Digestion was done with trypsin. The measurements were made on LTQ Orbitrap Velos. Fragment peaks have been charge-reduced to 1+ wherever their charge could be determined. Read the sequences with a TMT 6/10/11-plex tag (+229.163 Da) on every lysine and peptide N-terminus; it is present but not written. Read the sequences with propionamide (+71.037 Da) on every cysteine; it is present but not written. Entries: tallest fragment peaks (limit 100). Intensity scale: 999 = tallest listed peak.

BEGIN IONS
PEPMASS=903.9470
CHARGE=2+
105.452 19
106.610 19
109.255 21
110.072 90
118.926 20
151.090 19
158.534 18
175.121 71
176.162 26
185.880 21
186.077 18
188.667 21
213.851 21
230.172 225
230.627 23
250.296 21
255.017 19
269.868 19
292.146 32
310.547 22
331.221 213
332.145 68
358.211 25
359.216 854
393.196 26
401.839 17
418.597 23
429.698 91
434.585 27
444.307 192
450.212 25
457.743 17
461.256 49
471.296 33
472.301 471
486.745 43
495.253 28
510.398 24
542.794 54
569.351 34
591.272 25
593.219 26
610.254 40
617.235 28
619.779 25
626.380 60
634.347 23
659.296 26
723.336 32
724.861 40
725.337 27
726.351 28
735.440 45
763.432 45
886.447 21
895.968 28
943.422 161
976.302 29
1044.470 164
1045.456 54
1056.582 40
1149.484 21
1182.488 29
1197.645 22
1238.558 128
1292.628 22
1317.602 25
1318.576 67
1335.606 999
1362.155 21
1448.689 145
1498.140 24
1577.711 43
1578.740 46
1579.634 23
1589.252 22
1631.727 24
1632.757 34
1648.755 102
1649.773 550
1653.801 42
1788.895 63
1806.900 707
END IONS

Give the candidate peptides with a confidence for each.
ELPGHTGYLSCCR (99%)

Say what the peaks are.
110.072 imm H
175.121 y1
230.172 whole tag
331.221 a1
332.145 y2-NH3
359.216 b1
444.307 a2
450.212 int(PGHTG)
461.256 b7++
472.301 b2
542.794 b8++
569.351 b3
591.272 y9++
593.219 y4-NH3
610.254 y4
619.779 y10++
626.380 b4
659.296 y11-H2O++
723.336 y5
724.861 y12++
735.440 a5
763.432 b5
943.422 y7
1044.470 y8
1197.645 b9
1238.558 y10
1317.602 y11-H2O
1318.576 y11-NH3
1335.606 y11
1448.689 y12
1632.757 b12
1806.900 precursor